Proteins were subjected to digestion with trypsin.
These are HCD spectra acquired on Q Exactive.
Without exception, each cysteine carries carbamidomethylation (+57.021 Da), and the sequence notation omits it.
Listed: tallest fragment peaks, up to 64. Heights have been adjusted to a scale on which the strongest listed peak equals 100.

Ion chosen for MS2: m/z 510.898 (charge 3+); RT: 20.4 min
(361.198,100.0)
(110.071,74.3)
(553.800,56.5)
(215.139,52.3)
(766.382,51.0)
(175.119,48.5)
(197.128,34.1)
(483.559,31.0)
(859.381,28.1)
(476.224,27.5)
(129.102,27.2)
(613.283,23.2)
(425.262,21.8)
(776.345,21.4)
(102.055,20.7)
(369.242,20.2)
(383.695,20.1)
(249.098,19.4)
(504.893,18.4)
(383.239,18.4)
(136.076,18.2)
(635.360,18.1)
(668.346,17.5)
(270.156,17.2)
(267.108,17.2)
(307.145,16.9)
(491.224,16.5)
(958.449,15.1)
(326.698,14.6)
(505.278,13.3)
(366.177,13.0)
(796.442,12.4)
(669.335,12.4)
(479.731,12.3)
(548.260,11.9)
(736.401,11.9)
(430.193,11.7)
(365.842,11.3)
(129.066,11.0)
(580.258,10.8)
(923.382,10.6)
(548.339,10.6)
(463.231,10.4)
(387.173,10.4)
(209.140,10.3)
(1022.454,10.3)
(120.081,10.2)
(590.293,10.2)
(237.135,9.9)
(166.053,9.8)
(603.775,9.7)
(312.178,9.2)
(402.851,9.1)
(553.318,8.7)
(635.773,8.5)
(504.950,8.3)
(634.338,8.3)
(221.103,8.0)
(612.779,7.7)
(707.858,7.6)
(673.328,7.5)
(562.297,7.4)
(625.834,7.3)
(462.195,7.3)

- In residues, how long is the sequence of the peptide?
  Length: 11 residues.

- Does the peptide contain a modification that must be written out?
  Yes, record oxidation on M6.

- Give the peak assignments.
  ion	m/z
y1	175.119
y2	361.198
y3	476.224
y4	613.283
y4++	307.145
y5	776.345
y6	923.382
y6++	462.195
y7	1022.454
y8++	580.258
y8+++	387.173
y6-CH4SO	859.381
y6-CH4SO++	430.193
y7-CH4SO	958.449
y8-CH4SO++	548.260
y9-H2O++	635.773
b4-H2O	491.224
b5-H2O	590.293
a1	102.055
a2	215.139
precursor-H2O+++	504.893
internal HV-CO	209.140
internal HV	237.135
internal EH-H2O	249.098
internal EH	267.108
internal EHV	366.177
imm(H)	110.071
imm(Y)	136.076

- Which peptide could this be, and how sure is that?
  - EIEHVM(ox)YHDWR | 0.99